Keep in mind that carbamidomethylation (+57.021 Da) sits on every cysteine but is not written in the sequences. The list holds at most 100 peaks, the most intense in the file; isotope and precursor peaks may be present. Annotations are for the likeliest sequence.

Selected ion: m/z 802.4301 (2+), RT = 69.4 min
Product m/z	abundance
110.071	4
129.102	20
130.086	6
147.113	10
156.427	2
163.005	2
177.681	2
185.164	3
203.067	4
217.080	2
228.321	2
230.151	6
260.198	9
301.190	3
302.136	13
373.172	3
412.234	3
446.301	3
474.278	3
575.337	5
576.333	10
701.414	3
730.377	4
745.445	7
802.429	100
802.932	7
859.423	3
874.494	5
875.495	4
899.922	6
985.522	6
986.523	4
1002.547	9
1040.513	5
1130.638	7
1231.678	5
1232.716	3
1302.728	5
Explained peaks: y1 at 147.113; y2 at 260.198; y4 at 446.301; y5 at 575.337; y7 at 745.445; y8 at 874.494; y9 at 1002.547; y10 at 1130.638; y11 at 1231.678; y12 at 1302.728; y13^2 at 701.414; b2 at 203.067; b3 at 302.136; b4 at 373.172; b7 at 730.377; b8 at 859.423; y1-18 at 129.102; y1-17 at 130.086; y9-17 at 985.522; prec^2 at 802.429; int. ES at 217.080; int. TK at 230.151; int. ATK at 301.190; prec^2 13C at 802.932; y8 13C at 875.495; y9-17 13C at 986.523
Putative IDs:
* SDVATKQEGLESVLK	99%
Modifications: none
Chemical formula: C68H118N18O26
Intensity explained: 85%
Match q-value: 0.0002
Protein match: Junction plakoglobin (JUP, P14923)
Protein positions: 380-394
Measured neutral mass: 1602.846 Da
Cleavage: one end was not made by the enzyme

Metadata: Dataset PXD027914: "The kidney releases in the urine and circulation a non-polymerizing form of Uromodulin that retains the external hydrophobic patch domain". The sample under study is from Homo sapiens. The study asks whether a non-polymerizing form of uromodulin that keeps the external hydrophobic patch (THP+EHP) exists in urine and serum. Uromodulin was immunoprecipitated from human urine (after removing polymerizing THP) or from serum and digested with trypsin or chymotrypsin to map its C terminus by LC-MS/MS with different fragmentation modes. Conditions of this sample: material: urine; method: Orbitrap Exploris 480, FAIMS 3 compensation voltages, 180 min gradient. Digestion was done with trypsin. Frag. method: HCD.